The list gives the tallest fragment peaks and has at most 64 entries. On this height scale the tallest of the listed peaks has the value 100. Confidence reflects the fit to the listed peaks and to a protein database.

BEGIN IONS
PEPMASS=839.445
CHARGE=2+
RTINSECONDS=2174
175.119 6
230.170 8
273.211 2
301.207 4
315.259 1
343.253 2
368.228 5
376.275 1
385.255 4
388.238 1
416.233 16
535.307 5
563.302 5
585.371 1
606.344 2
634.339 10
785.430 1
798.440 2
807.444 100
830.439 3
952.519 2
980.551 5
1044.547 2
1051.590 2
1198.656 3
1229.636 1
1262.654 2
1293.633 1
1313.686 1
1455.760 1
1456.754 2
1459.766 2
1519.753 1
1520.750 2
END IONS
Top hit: (tmt)-ADFAPM(ox)GGTSIPLR (high, 98%)
Modifications: a TMT 6/10/11-plex tag on the N-terminus and oxidation on M6 | Chemical formula: C71[13C]4H121N18[15N]O22S | Cleavages seen: 7 of 13 | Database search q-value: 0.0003 | Protein: Adenylyl-sulfate reductase subunit beta (aprB, A0A6P1ZM66) | Location: 68-81 | Organism: Oceanidesulfovibrio marinus | Specificity: one end was not made by the enzyme | Order not shown by the fragments: P5-T9, S10-I11, P12-L13
Fragment annotation: 175.119 -> y1, 385.255 -> y3, 585.371 -> y5, 1044.547 -> y10, 1262.654 -> y12, 301.207 -> b1, 416.233 -> b2, 563.302 -> b3, 634.339 -> b4, 1293.633 -> b11, 368.228 -> y3-NH3, 980.551 -> y10-CH4SO, 1051.590 -> y11-CH4SO, 1198.656 -> y12-CH4SO, 1313.686 -> y13-CH4SO, 1229.636 -> b11-CH4SO, 273.211 -> a1, 388.238 -> a2, 535.307 -> a3, 606.344 -> a4, 807.444 -> precursor-CH4SO^2, 830.439 -> precursor-H2O^2, 230.170 -> tag ion

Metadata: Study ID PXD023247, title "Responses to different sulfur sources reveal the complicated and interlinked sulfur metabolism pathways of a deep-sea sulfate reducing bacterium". Source species: Oceanidesulfovibrio marinus. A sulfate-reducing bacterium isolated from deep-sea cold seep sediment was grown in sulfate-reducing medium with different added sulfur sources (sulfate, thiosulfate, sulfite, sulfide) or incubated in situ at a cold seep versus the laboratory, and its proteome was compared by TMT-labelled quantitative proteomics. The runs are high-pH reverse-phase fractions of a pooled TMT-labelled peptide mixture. Sample conditions: run type: fraction series; strain: CS1; material: cells. Digestion of the proteins employed trypsin. MS2 spectra: HCD, acquired on Q Exactive Plus.